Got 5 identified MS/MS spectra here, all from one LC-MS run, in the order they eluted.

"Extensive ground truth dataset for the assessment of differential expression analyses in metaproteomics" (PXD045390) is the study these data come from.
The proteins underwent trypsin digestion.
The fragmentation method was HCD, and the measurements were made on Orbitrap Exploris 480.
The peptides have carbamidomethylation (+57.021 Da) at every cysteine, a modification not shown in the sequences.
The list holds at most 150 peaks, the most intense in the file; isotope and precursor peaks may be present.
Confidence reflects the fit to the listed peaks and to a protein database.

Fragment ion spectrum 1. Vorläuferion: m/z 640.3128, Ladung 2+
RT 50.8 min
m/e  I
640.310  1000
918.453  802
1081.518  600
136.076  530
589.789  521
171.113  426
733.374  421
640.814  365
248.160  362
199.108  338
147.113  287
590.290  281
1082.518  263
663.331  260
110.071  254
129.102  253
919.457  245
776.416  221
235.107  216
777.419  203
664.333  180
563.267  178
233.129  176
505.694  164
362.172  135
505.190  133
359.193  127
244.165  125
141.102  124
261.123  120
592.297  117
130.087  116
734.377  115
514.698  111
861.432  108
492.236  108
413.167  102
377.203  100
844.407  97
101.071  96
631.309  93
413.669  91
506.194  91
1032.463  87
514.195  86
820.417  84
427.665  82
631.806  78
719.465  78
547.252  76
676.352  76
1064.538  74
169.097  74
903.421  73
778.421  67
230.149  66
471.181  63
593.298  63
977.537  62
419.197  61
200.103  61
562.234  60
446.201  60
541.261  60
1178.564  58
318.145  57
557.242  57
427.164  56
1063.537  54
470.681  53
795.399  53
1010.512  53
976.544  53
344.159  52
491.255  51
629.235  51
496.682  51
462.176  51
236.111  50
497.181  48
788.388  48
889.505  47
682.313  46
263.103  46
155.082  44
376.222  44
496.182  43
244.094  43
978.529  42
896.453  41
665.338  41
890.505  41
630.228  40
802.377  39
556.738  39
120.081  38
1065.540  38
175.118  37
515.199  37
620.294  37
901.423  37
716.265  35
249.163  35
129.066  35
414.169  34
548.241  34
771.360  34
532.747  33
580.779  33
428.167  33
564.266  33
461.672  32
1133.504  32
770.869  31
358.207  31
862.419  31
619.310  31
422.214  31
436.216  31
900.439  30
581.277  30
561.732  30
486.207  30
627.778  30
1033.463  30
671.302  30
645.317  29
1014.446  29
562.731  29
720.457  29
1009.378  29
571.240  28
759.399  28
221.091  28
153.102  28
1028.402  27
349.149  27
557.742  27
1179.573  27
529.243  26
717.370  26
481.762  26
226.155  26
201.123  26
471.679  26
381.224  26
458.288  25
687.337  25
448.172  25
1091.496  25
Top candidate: TPYGQGLADETK
Confidence: confident
Calculated mass: 1278.6092 Da | Precursor mass error: +1.4 ppm | Explained intensity: 63% | Bonds covered: 11 of 11 | Residues the ladder does not order: none
Assignments:
* 640.31 = p(2+)
* 918.45 = y9
* 1081.52 = y10
* 136.08 = Y immonium
* 589.79 = y11(2+)
* 171.11 = a2
* 733.37 = y7
* 640.81 = p(2+) 13C
* 248.16 = y2
* 199.11 = b2
* 147.11 = y1
* 590.29 = y11(2+) 13C
* 1082.52 = y10 13C
* 129.10 = y1-18
* 919.46 = y9 13C
* 563.27 = y5
* 233.13 = internal-PY-28
* 362.17 = b3
* 359.19 = y3-18
* 261.12 = internal-PY
* 130.09 = y1-17
* 734.38 = y7 13C
* 861.43 = y8
* 492.24 = y4
* 377.20 = y3
* 844.41 = y8-17
* 101.07 = Q immonium
* 631.31 = p-18(2+)
* 1032.46 = b10
* 631.81 = p-18(2+) 13C
* 547.25 = b5
* 676.35 = y6
* 903.42 = b9
* 230.15 = y2-18
* 419.20 = b4
* 446.20 = internal-PYGQ
* 541.26 = y10(2+)
* 1178.56 = y11
* 318.15 = internal-PYG
* 344.16 = b3-18
* 788.39 = b8
* 901.42 = y9-17
* 249.16 = y2 13C
* 771.36 = b8-17
* 532.75 = y10-17(2+)
* 580.78 = y11-18(2+)
* 564.27 = y5 13C
* 1133.50 = b11
* 422.21 = y8-18(2+)
* 900.44 = y9-18
* 581.28 = y11-18(2+) 13C
* 1033.46 = b10 13C
* 1014.45 = b10-18
* 221.09 = internal-YG
* 349.15 = internal-YGQ
* 1179.57 = y11 13C
* 529.24 = b5-18
Probably co-isolated: DFNHDSHSSILATDQTK (3+), giving b2 263.10, y3 376.22, y5 592.30, b5 629.24, y6 663.33, b6 716.27, y7 776.42, y8 889.51

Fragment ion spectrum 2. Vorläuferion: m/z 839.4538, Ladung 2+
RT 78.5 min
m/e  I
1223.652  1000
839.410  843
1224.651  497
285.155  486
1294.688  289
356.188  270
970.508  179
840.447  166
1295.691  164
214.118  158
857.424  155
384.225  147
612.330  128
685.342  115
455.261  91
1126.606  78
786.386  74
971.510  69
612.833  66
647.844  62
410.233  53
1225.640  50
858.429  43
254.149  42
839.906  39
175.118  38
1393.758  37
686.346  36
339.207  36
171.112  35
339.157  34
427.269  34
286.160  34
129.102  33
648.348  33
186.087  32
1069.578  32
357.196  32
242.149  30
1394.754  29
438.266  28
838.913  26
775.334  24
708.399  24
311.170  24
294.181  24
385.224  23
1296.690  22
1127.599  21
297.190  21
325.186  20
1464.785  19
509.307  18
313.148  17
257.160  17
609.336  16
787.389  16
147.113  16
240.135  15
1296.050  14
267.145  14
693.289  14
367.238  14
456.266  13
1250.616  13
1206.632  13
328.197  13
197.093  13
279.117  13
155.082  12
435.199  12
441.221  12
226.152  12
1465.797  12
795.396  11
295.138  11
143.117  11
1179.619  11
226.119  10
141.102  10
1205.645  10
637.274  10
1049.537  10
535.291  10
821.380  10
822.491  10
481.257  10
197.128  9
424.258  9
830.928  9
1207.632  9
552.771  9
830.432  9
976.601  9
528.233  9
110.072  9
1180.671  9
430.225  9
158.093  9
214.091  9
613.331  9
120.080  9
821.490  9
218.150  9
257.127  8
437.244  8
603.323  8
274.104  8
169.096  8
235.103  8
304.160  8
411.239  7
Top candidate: VNAVAPGVIATPFHER
Confidence: confident
Calculated mass: 1676.8998 Da | Precursor mass error: -4.0 ppm | Explained intensity: 68% | Bonds covered: 13 of 15 | Residues the ladder does not order: V1-N2, P12-F13
Assignments:
* 1223.65 = y11
* 1224.65 = y11 13C
* 285.16 = b3
* 1294.69 = y12
* 970.51 = y8
* 1295.69 = y12 13C
* 214.12 = b2
* 857.42 = y7
* 384.23 = b4
* 612.33 = y11(2+)
* 685.34 = y5
* 455.26 = b5
* 1126.61 = y10
* 786.39 = y6
* 971.51 = y8 13C
* 612.83 = y11(2+) 13C
* 647.84 = y12(2+)
* 858.43 = y7 13C
* 254.15 = internal-PGV
* 175.12 = y1
* 1393.76 = y13
* 686.35 = y5 13C
* 171.11 = internal-AV
* 427.27 = a5
* 286.16 = b3 13C
* 648.35 = y12(2+) 13C
* 186.09 = internal-NA
* 1069.58 = y9
* 242.15 = internal-AVA
* 1394.75 = y13 13C
* 708.40 = b8
* 1296.69 = y12 13C2
* 325.19 = internal-VAPG
* 1464.79 = y14
* 257.16 = a3
* 609.34 = b7
* 787.39 = y6 13C
* 267.15 = b3-18
* 456.27 = b5 13C
* 1206.63 = y11-17
* 197.09 = b2-17
* 155.08 = internal-PG
* 441.22 = y3
* 1465.80 = y14 13C
* 143.12 = internal-AV-28
* 226.12 = internal-APG
* 141.10 = internal-AP-28
* 1205.65 = y11-18
* 535.29 = y9(2+)
* 1207.63 = y11-17 13C
* 110.07 = H immonium
* 158.09 = y1-17
* 613.33 = y11(2+) 13C2
* 120.08 = F immonium
* 821.49 = b9
* 437.24 = b5-18
* 603.32 = y11-18(2+)
* 169.10 = internal-AP
* 304.16 = y2

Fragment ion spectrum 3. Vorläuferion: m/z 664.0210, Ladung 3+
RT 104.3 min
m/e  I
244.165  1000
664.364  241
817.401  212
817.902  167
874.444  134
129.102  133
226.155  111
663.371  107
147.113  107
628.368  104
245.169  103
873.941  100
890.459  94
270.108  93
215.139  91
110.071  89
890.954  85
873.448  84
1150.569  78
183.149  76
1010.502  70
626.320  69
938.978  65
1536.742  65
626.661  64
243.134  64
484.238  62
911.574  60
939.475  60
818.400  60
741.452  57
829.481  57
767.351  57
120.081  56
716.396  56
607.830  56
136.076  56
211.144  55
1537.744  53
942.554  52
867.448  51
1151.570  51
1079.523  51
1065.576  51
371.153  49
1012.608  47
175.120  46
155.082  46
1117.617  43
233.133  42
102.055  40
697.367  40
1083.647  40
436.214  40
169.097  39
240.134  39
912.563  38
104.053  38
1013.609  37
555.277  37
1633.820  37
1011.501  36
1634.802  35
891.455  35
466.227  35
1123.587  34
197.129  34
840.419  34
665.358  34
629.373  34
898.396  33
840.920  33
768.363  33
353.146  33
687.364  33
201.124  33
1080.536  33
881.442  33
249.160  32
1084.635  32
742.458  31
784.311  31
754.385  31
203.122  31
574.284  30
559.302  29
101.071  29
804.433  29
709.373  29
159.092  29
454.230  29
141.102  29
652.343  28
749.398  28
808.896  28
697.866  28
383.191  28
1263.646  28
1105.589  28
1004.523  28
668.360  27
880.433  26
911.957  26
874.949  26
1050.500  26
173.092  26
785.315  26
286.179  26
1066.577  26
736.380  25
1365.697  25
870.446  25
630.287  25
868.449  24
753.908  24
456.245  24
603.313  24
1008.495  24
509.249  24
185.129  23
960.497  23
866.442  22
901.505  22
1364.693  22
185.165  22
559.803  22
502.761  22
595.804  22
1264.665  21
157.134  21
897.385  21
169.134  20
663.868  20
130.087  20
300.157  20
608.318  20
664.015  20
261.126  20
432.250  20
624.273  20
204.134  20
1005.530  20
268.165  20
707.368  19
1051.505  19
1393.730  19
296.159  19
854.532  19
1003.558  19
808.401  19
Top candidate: IPGDTIAAQLHWLNTDPK
Confidence: confident
Calculated mass: 1989.0320 Da | Precursor mass error: +4.6 ppm | Explained intensity: 49% | Bonds covered: 15 of 17 | Residues the ladder does not order: N14-D16
Assignments:
* 244.17 = y2
* 874.44 = b16(2+) 13C
* 129.10 = y1-18
* 226.16 = y2-18
* 147.11 = y1
* 245.17 = y2 13C
* 873.94 = b16(2+)
* 890.46 = y16(2+)
* 270.11 = internal-PGD
* 215.14 = internal-TI
* 110.07 = H immonium
* 890.95 = y16(2+) 13C
* 873.45 = y7
* 183.15 = a2
* 1010.50 = y8
* 626.32 = y10(2+)
* 938.98 = y17(2+)
* 484.24 = b5
* 939.48 = y17(2+) 13C
* 211.14 = b2
* 867.45 = b9
* 371.15 = internal-PGDT
* 155.08 = internal-PG
* 1117.62 = b11
* 697.37 = y12(2+)
* 555.28 = internal-PGDTIA
* 1011.50 = y8 13C
* 891.46 = y16(2+) 13C2
* 466.23 = b5-18
* 1123.59 = y9
* 197.13 = internal-TI-18
* 687.36 = y6
* 881.44 = y16-18(2+)
* 574.28 = y5
* 559.30 = b11(2+)
* 101.07 = Q immonium
* 804.43 = y14(2+)
* 159.09 = W immonium
* 652.34 = b12(2+)
* 697.87 = y12(2+) 13C
* 383.19 = b4
* 1105.59 = y9-18
* 668.36 = b7
* 874.95 = b16(2+) 13C2
* 868.45 = b9 13C
* 753.91 = y13(2+)
* 456.25 = a5
* 185.13 = internal-IA
* 559.80 = b11(2+) 13C
* 157.13 = internal-IA-28
* 130.09 = y1-17
* 664.02 = p(3+)
* 268.17 = b3
* 1393.73 = y12

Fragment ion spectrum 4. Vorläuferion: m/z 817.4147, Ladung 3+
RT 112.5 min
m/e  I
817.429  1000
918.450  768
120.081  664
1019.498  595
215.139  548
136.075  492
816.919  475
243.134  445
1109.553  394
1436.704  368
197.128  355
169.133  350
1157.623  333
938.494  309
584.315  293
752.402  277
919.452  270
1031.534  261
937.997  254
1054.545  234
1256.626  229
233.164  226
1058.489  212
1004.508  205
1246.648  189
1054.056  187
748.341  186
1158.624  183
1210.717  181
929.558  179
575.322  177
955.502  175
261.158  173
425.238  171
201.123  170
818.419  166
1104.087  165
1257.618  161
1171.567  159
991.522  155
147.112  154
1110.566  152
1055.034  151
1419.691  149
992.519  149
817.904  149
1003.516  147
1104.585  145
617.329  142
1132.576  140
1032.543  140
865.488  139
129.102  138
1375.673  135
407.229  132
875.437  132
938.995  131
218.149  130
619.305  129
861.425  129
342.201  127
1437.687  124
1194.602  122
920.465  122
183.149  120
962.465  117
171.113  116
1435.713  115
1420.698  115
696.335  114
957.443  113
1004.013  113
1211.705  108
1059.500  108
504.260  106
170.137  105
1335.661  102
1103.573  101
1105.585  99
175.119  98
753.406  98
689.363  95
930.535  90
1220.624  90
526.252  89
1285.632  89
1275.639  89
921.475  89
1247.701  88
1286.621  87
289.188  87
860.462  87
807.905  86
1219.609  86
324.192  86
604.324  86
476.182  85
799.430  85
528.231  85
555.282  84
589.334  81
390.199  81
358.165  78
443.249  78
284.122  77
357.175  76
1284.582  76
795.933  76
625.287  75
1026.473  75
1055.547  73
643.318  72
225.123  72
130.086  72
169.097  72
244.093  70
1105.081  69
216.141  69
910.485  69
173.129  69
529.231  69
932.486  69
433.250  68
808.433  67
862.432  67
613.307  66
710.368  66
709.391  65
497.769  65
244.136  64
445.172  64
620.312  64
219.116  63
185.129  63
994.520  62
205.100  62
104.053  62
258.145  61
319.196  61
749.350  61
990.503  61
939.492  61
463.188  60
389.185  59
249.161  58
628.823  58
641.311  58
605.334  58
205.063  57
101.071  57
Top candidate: RAGLADPALEDFYLGIEDTQQK
Confidence: confident
Calculated mass: 2449.2125 Da | Precursor mass error: +4.0 ppm | Explained intensity: 28% | Bonds covered: 12 of 21 | Residues the ladder does not order: R1-D6, P7-A8, D18-Q21
Assignments:
* 918.45 = y8
* 120.08 = F immonium
* 136.08 = Y immonium
* 1109.55 = b11
* 584.32 = b6
* 752.40 = b8
* 919.45 = y8 13C
* 1031.53 = y9
* 1256.63 = b12
* 748.34 = y6
* 1257.62 = b12 13C
* 147.11 = y1
* 1110.57 = b11 13C
* 1419.69 = b13
* 1032.54 = y9 13C
* 865.49 = b9
* 129.10 = y1-18
* 619.31 = y5
* 861.43 = y7
* 1194.60 = y10
* 1420.70 = b13 13C
* 753.41 = b8 13C
* 526.25 = internal-PALED
* 555.28 = b11(2+)
* 284.12 = internal-ADP
* 357.18 = internal-GLAD
* 130.09 = y1-17
* 433.25 = b9(2+)
* 862.43 = y7 13C
* 497.77 = b10(2+)
* 620.31 = y5 13C
* 258.15 = y2-17
* 749.35 = y6 13C
* 101.07 = Q immonium
Probably co-isolated: FLENLGSWNPM[Oxidation]LAK (2+), giving y2 218.15, b2 261.16, b3 390.20, y5 575.32, b5 617.33, y6 689.36, y9 1019.50, y10 1132.58, y12 1375.67

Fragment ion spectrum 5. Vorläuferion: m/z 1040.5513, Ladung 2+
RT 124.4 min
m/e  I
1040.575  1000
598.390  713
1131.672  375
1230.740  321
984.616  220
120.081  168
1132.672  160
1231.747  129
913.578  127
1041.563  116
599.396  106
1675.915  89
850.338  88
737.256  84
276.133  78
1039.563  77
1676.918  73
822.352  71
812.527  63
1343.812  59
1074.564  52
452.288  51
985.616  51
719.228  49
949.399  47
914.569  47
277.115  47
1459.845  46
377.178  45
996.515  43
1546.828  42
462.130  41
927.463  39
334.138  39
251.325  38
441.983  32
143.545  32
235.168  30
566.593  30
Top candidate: GAFEGCDIVFATTIPGLLAK
Confidence: fairly confident
Calculated mass: 2079.0711 Da | Precursor mass error: +8.2 ppm | Explained intensity: 64% | Bonds covered: 9 of 19 | Residues the ladder does not order: G1-F3, G5-D7, T13-I14, P15-K20
Assignments:
* 598.39 = y6
* 1131.67 = y11
* 1230.74 = y12
* 984.62 = y10
* 120.08 = F immonium
* 1132.67 = y11 13C
* 1231.75 = y12 13C
* 913.58 = y9
* 599.40 = y6 13C
* 1675.92 = y16
* 850.34 = b8
* 737.26 = b7
* 276.13 = b3
* 1676.92 = y16 13C
* 812.53 = y8
* 1343.81 = y13
* 452.29 = internal-PGLLA
* 985.62 = y10 13C
* 949.40 = b9
* 277.12 = internal-FE
* 462.13 = internal-EGCD
* 334.14 = internal-FEG